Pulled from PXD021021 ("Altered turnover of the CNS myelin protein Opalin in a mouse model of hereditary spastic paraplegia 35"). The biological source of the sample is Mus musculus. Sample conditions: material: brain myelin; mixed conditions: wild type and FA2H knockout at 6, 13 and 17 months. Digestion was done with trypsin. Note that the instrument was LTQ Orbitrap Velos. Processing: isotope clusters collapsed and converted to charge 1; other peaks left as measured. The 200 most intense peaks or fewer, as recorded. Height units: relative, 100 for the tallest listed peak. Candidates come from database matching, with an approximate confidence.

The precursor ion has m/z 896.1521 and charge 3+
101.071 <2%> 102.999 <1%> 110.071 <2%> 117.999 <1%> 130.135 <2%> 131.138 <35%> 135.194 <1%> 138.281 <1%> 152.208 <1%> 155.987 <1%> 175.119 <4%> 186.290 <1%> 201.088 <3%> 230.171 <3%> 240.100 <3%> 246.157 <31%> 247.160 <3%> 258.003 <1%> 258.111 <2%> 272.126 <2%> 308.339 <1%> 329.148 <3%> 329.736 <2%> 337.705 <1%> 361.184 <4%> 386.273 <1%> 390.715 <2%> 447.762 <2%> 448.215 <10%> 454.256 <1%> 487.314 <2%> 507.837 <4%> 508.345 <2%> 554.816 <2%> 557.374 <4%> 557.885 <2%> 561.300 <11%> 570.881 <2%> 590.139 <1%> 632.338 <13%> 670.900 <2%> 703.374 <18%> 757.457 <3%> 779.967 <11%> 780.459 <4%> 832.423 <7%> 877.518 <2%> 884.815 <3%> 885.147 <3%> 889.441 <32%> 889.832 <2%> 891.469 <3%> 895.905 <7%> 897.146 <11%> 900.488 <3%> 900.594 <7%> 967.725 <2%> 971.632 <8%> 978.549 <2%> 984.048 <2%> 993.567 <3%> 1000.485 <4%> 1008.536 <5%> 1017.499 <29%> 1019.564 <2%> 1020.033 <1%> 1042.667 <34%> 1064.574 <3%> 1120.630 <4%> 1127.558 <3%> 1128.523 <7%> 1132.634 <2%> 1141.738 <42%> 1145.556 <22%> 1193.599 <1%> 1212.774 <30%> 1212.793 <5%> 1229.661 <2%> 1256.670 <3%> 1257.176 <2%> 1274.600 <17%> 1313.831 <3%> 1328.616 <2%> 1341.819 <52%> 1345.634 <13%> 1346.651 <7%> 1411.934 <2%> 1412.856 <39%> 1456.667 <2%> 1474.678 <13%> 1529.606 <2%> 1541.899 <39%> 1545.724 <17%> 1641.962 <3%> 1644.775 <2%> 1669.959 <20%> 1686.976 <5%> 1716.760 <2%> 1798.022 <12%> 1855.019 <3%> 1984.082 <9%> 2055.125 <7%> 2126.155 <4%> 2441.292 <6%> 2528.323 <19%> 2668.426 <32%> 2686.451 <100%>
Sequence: (+229.16)-AK(+229.16)LEAAVAEAEQQGEAALSDAR
ID confidence: very strong, 99%
Alternative assignments: none
Mass error: +0.2 ppm
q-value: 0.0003
Peak assignments:
- y1, 175.119
- y2, 246.157
- y3, 361.184
- y4, 448.215
- y5, 561.300
- y6, 632.338
- y7, 703.374
- y8, 832.423
- y9, 889.441
- y10, 1017.499
- y11, 1145.556
- y12, 1274.600
- y13, 1345.634
- y14, 1474.678
- y15, 1545.724
- y16, 1644.775
- b2++, 329.736
- b4, 900.594
- b5, 971.632
- b6, 1042.667
- b7, 1141.738
- b8, 1212.774
- b9, 1341.819
- b10, 1412.856
- b11, 1541.899
- b12, 1669.959
- b13, 1798.022
- b15, 1984.082
- b16, 2055.125
- b17, 2126.155
- b20, 2441.292
- b21++, 1256.670
- y11-NH3, 1128.523
- y13-NH3, 1328.616
- y14-H2O, 1456.667
- a9, 1313.831
- a12, 1641.962
- prec, 2686.451
- internal-EA, 201.088
- internal-EQ-H2O, 240.100
- internal-EQ, 258.111
- internal-EAA, 272.126
- internal-AEQ, 329.148
- imm Q, 101.071
- tag ion, 230.171
- tag reporter, 130.135
- tag reporter, 131.138
- y2 isotope, 247.160
- b21++ isotope, 1257.176